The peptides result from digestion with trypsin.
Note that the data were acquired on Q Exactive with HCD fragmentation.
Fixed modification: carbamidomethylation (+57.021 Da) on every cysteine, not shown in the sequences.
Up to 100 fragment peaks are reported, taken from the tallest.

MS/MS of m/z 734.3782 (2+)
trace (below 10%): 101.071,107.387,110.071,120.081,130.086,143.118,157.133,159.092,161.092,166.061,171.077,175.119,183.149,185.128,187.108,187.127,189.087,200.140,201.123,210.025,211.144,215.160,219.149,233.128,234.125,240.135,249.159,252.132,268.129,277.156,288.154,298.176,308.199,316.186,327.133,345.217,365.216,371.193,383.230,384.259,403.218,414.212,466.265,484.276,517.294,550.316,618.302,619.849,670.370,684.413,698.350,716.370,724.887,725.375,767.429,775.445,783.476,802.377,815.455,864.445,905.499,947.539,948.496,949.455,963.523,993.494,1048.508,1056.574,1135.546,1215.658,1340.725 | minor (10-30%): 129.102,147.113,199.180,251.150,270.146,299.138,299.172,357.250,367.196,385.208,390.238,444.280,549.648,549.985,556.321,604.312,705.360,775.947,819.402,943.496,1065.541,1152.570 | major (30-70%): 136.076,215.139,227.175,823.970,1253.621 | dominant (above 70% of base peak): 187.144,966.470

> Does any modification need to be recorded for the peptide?
None.

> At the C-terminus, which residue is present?
K, that is, lysine.

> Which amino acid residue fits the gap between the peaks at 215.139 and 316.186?
The gap is 101.047, which matches threonine (T), residue mass 101.048.

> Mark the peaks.
187.144 -> a(2) | 966.470 -> y(8) | 215.139 -> b(2) | 1253.621 -> y(11) | 819.402 -> y(7) | 1152.570 -> y(10) | 357.250 -> y(3) | 270.146 -> int(TSV-H2O) | 1065.541 -> y(9) | 129.102 -> y(1)-H2O | 147.113 -> y(1) | 385.208 -> b(4)-H2O | 705.360 -> y(6) | 444.280 -> y(4) | 604.312 -> y(5) | 316.186 -> b(3) | 171.077 -> int(TS-H2O) | 120.081 -> imm. F | 130.086 -> y(1)-NH3 | 189.087 -> int(TS) | 484.276 -> b(5)-H2O | 211.144 -> int(PI) | 298.176 -> b(3)-H2O | 725.375 -> precursor-H2O 2+ | 183.149 -> int(PI-CO) | 288.154 -> int(TSV) | 618.302 -> y(11)-H2O 2+ | 1048.508 -> y(9)-NH3 | 403.218 -> b(4) | 161.092 -> int(TS-CO) | 1135.546 -> y(10)-NH3 | 802.377 -> y(7)-NH3 | 187.108 -> int(SV) | 864.445 -> b(8)

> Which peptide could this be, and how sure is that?
TLTSVFNTCSPIK, probability 99%

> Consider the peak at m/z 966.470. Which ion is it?
m/z 966.470 = y(8); the last 8 residues (FNTCSPIK), charge 1+.

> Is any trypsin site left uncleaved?
There are none.